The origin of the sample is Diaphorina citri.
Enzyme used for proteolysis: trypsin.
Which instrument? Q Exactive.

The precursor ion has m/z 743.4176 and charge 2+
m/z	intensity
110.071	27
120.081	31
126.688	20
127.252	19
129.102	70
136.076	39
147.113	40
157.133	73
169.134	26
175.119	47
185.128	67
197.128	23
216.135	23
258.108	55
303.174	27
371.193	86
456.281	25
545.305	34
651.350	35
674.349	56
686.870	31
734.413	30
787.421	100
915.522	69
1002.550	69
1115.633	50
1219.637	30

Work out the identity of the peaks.
175.119: y1+
303.174: y3+
545.305: y5+
674.349: y6+
787.421: y7+
915.522: y8+
1002.550: y9+
1115.633: y10+
651.350: y12++
686.870: y13++
185.128: b2+
371.193: b4+
157.133: a2+
734.413: precursor-H2O++
216.135: internal SK
258.108: internal AAD

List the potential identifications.
LAADLSKLEEIAGR
Match probability: 0.99